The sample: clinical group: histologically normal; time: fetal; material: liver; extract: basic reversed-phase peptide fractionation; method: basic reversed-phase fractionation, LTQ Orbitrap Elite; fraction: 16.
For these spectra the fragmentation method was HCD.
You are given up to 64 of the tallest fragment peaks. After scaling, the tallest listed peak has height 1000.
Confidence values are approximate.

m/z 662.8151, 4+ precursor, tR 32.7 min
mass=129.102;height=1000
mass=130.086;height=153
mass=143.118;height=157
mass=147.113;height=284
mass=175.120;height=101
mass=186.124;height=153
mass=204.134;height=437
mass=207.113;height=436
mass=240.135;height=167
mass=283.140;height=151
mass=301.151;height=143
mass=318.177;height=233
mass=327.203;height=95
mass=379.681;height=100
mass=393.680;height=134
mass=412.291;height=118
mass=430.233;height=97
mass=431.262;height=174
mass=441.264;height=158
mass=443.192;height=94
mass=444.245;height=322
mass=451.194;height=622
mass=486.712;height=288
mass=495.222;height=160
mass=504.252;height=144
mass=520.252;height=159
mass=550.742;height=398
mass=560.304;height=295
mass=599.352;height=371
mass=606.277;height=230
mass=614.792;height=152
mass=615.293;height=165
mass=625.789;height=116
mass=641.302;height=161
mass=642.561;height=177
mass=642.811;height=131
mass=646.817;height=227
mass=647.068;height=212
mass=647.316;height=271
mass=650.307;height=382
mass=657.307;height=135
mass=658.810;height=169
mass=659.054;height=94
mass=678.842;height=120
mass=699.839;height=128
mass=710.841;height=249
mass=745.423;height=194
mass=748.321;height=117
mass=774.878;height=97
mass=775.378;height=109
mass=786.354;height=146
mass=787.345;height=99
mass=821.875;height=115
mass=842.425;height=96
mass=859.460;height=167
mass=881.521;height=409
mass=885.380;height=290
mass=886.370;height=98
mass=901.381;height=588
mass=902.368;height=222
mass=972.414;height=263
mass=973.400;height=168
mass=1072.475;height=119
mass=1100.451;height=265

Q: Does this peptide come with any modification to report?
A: Yes, it bears oxidation on M15.

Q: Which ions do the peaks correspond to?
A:
147.113	y1
204.134	y2
318.177	y3
431.262	y4
560.304	y5
745.423	y7
859.460	y8
430.233	y8^2+
625.789	y11^2+
710.841	y13^2+
520.252	b4
657.307	b5
786.354	b6
393.680	b6^2+
901.381	b7
451.194	b7^2+
972.414	b8
486.712	b8^2+
550.742	b9^2+
614.792	b10^2+
650.307	b11^2+
699.839	b12^2+
821.875	b14^2+
129.102	y1-H2O
130.086	y1-NH3
186.124	y2-H2O
301.151	y3-NH3
678.842	y13-CH4SO^2+
606.277	b10-NH3^2+
641.302	b11-H2O^2+
207.113	a2
646.817	precursor-CH4SO^4+
615.293	b10^2+ isotope
647.068	precursor-CH4SO^4+ isotope
647.316	precursor-CH4SO^4+ 2nd isotope

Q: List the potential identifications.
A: SFERHEDAQKAVDEM[+15.9949]NGKELNGK
P(correct): 0.99
Alternatives: nothing close

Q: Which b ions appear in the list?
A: b4, b5, b6, b7, b8, b9, b10, b11, b12 and b14.